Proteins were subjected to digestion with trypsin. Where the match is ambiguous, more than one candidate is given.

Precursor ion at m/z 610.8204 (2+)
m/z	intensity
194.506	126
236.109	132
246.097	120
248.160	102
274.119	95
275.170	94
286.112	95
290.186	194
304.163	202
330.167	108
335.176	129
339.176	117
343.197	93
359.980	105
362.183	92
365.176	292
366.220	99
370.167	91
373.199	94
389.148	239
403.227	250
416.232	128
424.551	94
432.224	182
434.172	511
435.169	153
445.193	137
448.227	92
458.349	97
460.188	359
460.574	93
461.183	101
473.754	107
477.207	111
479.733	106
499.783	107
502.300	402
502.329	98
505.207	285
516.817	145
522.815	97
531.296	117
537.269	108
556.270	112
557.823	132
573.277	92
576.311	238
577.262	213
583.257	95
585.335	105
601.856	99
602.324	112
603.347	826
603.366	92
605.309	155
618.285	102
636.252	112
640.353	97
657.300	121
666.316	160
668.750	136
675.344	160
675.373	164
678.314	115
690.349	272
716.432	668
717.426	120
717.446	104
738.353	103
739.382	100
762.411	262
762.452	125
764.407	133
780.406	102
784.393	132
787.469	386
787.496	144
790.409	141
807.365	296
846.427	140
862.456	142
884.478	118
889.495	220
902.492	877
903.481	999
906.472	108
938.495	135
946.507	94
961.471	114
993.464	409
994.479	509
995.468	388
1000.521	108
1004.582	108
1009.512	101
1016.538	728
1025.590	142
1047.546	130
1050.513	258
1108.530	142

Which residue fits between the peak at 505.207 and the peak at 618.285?
The gap is 113.078, which matches leucine or isoleucine (L/I), residue mass 113.084.

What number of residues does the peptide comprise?
Its length is 10 residues.

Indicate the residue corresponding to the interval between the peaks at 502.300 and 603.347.
The peaks are 101.047 apart, matching threonine (T) with residue mass 101.048.

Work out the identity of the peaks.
{"y2": 304.163, "y3": 403.227, "b3": 434.172, "a4": 477.207, "y4": 502.300, "b4": 505.207, "y5-H2O": 585.335, "y5": 603.347, "b5": 618.285, "y6": 716.432, "y7": 787.469, "y8-H2O": 884.478, "y8": 902.492, "y9": 1016.538}

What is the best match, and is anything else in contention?
(cam)-FNDALTVVER
ID confidence: 90%
Alternative assignments: none